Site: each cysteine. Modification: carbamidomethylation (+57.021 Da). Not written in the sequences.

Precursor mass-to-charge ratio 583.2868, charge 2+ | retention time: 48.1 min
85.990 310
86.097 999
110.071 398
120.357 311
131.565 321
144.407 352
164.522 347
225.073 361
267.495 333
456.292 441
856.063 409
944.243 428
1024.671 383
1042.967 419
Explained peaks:
imm L/I	86.097
y4	456.292
Possible identities:
#1 ITCGYDLPAR (about even, 60%)

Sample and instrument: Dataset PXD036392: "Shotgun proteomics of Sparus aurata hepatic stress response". Sampled organism(s): Sparus aurata. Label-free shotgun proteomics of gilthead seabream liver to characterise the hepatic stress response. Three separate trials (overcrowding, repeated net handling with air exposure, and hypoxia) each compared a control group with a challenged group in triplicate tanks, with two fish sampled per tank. Sample details: material: liver; trial: overcrowding; time: 54 days. Protein digestion was performed with trypsin. The spectra were recorded on Q Exactive.